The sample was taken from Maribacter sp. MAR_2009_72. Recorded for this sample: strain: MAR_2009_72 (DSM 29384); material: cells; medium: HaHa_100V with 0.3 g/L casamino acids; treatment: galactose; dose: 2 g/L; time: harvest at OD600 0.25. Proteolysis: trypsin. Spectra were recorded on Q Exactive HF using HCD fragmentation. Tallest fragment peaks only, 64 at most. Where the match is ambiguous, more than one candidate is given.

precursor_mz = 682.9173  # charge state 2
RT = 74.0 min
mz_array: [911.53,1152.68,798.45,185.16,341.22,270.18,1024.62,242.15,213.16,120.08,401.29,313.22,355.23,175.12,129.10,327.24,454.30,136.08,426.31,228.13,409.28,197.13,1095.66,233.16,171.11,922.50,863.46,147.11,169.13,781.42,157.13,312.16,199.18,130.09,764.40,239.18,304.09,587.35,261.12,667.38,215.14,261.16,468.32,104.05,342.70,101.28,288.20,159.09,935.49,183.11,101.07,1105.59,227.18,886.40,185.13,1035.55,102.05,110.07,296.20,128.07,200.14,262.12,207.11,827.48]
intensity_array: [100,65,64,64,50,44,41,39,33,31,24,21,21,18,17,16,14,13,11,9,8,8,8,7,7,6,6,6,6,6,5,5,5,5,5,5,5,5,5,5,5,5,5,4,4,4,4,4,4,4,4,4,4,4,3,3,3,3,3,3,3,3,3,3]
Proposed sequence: VLGAILNPADLLR
How sure: 99%
Mods: none; Theoretical neutral mass: 1363.8187 Da; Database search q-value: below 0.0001; Order not fixed by the main ion series: V1-L2, A9-D10
Explained peaks:
| m/z | ion |
|---|---|
| 157.13 | internal-AI-CO |
| 171.11 | internal-LG |
| 175.12 | y1 |
| 185.13 | internal-AI |
| 185.16 | a2 |
| 199.18 | internal-IL-CO |
| 200.14 | internal-LN-CO |
| 213.16 | b2 |
| 227.18 | internal-IL |
| 228.13 | internal-LN |
| 242.15 | internal-LGA |
| 270.18 | b3 |
| 288.20 | y2 |
| 313.22 | a4 |
| 341.22 | b4 |
| 342.70 | y6(2+) |
| 355.23 | internal-LGAI |
| 401.29 | y3 |
| 426.31 | a5 |
| 454.30 | b5 |
| 587.35 | y5 |
| 667.38 | y6-NH3 |
| 781.42 | y7-NH3 |
| 798.45 | y7 |
| 911.53 | y8 |
| 1024.62 | y9 |
| 1095.66 | y10 |
| 1152.68 | y11 |